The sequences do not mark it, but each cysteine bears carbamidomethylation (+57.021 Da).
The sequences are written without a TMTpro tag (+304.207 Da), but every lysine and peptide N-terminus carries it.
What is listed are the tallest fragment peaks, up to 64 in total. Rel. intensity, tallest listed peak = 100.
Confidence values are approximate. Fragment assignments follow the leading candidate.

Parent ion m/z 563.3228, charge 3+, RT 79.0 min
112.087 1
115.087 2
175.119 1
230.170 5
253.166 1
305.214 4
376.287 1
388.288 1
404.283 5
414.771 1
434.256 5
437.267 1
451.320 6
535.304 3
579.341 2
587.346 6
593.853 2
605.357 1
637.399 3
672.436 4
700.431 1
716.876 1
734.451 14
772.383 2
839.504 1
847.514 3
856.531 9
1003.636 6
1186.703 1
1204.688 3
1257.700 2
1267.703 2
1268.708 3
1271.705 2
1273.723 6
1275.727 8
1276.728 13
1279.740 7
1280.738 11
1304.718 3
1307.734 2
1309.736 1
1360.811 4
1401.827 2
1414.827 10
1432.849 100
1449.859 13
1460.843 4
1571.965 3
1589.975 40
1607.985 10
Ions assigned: 451.320 (y1 +K), 637.399 (y2 +W), 734.451 (y3 +P), 1003.636 (y5 +IR), 404.283 (b1 +V), 437.267 (y4-NH3^2), 1186.703 (y8-H3PO4), 593.853 (y8-H3PO4^2), 587.346 (b4-H3PO4), 700.431 (b5-H3PO4), 856.531 (b6-H3PO4), 376.287 (a1), 112.087 (imm. R-NH3), 305.214 (whole tag)
Putative peptide: VGGS[Phospho]IRPWK - almost certain
Precursor mass error: -0.1 ppm | Cleavages seen: 5 of 8 | Taxon: Rattus norvegicus | Measured neutral mass: 1686.947 Da | Residues the ladder does not order: G2-S4, I5-R6

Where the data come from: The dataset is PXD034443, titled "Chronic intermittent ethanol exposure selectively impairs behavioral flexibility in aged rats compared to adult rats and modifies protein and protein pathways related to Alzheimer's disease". The sample material stems from Rattus norvegicus. The protein sample was treated with trypsin for digestion. What were the spectra measured on? Q Exactive HF.